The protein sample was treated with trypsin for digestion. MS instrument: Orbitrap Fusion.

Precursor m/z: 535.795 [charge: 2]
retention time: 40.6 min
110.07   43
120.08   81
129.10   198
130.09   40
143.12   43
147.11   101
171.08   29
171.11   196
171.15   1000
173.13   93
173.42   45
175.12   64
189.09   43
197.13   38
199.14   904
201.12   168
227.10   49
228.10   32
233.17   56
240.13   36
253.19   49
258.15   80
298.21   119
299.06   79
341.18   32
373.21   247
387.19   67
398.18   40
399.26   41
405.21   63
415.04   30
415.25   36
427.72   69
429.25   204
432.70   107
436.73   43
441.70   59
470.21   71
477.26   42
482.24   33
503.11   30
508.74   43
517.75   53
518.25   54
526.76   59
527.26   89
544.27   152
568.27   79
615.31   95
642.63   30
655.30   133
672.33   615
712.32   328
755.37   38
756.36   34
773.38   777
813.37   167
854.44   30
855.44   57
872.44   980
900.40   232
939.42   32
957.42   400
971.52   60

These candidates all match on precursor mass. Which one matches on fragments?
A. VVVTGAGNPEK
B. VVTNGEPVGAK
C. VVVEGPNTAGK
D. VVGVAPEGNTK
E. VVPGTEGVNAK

Answer A: VVVTGAGNPEK. Matched b and y ions stand at 13 for A, 5 for B, 8 for C, 5 for D and 5 for E.

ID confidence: confident
Labelled peaks: y1-H2O+ (129.10), y1-NH3+ (130.09), y1+ (147.11), a2+ (171.15), internal VT-CO (173.13), b2+ (199.14), internal VT (201.12), internal PE (227.10), y2-H2O+ (258.15), b3+ (298.21), y3+ (373.21), y8++ (387.19), b4+ (399.26), y9-H2O++ (427.72), y9++ (436.73), y10-H2O++ (477.26), y5+ (544.27), y6+ (615.31), y7-NH3+ (655.30), y7+ (672.33), y8-H2O+ (755.37), y8-NH3+ (756.36), y8+ (773.38), y9-H2O+ (854.44), y9+ (872.44), y10+ (971.52)